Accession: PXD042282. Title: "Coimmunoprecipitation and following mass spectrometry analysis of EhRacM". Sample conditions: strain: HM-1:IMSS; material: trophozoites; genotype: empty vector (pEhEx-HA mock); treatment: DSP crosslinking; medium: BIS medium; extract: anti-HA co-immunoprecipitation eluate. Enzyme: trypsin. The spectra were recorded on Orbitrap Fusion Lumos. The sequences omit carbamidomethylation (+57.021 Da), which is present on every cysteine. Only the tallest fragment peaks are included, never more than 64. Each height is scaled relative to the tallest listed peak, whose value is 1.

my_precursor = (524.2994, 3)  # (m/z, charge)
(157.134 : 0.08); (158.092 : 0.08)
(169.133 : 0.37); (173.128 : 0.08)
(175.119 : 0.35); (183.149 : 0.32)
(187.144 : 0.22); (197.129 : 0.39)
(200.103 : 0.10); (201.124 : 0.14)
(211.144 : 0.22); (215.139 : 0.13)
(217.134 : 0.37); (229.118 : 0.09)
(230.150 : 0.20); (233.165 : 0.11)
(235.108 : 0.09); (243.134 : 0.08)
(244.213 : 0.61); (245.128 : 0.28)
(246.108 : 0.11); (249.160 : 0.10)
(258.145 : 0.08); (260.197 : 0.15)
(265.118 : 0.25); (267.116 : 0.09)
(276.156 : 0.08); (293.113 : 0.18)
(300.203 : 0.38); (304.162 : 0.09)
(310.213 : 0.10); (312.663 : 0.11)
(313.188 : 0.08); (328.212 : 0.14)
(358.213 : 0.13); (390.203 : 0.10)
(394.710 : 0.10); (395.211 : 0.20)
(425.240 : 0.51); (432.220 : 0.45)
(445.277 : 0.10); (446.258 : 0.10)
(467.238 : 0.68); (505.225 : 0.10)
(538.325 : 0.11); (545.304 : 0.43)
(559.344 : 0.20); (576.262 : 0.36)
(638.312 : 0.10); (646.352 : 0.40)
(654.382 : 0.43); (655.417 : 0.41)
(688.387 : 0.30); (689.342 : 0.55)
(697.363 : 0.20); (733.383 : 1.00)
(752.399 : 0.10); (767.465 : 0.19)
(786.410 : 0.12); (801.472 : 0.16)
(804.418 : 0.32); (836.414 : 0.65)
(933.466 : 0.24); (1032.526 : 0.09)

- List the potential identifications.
  TKPVIDLASTIQER (0.99)

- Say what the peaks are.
  158.092 [y_1-NH3], 175.119 [y_1], 230.150 [b_2], 304.162 [y_2], 310.213 [int PVI], 425.240 [int PVID], 432.220 [y_3], 538.325 [int PVIDL], 545.304 [y_4], 646.352 [y_5], 654.382 [b_6], 733.383 [y_6], 767.465 [b_7], 786.410 [y_7-H2O], 804.418 [y_7], 1032.526 [y_9]

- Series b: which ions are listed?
  b2, b6 and b7.

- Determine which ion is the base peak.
  That's y_6 at m/z 733.383, in other words the last 6 residues (STIQER), charge 1+.

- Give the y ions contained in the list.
  y1, y2, y3, y4, y5, y6, y7 and y9.